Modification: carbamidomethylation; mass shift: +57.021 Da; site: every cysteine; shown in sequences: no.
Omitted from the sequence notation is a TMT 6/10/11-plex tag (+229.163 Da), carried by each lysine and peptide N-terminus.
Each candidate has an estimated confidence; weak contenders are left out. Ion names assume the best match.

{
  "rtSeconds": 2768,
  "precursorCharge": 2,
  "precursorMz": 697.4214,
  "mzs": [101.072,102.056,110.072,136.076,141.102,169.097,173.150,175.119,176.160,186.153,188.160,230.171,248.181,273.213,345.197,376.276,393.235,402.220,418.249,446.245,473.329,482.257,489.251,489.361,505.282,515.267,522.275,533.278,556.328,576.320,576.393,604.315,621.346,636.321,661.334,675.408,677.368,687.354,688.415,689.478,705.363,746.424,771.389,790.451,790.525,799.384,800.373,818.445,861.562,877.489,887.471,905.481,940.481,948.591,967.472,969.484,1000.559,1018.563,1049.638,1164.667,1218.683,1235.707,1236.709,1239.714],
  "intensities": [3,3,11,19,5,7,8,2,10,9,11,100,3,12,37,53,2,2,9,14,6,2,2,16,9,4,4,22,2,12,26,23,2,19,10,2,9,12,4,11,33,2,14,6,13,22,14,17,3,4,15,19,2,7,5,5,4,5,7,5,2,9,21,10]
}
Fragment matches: {"y1": 376.276, "y2": 489.361, "y3": 576.393, "y4": 689.478, "y5": 790.525, "y6": 861.562, "y7": 948.591, "y8": 1049.638, "b1": 345.197, "b2": 446.245, "b3": 533.278, "b4": 604.315, "b5": 705.363, "b6": 818.445, "b7": 905.481, "b8": 1018.563, "b3-18": 515.267, "b5-18": 687.354, "b7-18": 887.471, "b8-18": 1000.559, "a2": 418.249, "a3": 505.282, "a4": 576.320, "a5": 677.368, "a6": 790.451, "a7": 877.489, "precursor-18(2+)": 688.415, "intact tag": 230.171}
Candidate sequences:
1. DTSATLSLK	99%
Monoisotopic mass: 1392.8230 Da
Precursor error: +3.8 ppm
Explained intensity: 65%
Measured neutral mass: 1392.828 Da
Order taken from the database: none

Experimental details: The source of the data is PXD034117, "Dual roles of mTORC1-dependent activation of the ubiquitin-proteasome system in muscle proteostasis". Biological source: Mus musculus. The peptides result from digestion with trypsin. Spectra from Q Exactive HF.